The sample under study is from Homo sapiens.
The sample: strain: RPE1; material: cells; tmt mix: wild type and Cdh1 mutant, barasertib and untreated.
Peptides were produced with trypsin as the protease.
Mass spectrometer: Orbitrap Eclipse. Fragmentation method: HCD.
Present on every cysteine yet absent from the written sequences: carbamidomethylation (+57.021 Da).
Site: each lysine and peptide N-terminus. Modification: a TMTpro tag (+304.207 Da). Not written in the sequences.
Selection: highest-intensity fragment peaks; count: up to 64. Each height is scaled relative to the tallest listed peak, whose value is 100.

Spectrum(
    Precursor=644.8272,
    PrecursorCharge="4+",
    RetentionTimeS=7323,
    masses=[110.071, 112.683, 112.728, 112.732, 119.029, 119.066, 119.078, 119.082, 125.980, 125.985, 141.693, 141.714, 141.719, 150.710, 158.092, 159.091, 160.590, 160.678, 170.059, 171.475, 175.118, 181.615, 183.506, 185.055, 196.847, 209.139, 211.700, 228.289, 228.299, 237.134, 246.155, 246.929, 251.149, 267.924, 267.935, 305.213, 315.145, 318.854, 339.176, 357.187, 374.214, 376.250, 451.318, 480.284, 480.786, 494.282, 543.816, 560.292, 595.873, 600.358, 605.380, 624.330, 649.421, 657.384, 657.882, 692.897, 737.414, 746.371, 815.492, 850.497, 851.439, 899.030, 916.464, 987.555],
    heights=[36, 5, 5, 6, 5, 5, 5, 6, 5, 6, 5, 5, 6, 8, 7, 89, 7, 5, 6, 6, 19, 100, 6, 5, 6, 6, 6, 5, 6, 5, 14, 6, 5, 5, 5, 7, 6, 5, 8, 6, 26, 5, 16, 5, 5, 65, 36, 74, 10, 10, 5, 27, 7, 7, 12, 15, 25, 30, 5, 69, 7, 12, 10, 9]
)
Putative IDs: {"FGDILHVINASDDEWWQAR": 0.99}
Formula: C111[13C]7H171N29[15N]2O34
Explained intensity: 63%
Protein: Disks large homolog 1 (DLG1, Q12959)
Neutral mass: 2575.280 Da
Stretches of unproven order: F1-D3, S11-D13
Fragment ions: 110.071 Imm-H, 158.092 y1-NH3+, 159.091 Imm-W, 175.118 y1+, 209.139 HV-CO internal, 237.134 HV internal, 246.155 y2+, 251.149 LH internal, 305.213 tag ion, 315.145 WQ internal, 357.187 y3-NH3+, 374.214 y3+, 494.282 b6++, 543.816 b7++, 560.292 y4+, 600.358 b8++, 624.330 b3+, 657.384 b9++, 692.897 b10++, 737.414 b4+, 746.371 y5+, 850.497 b5+, 851.439 b13++, 987.555 b6+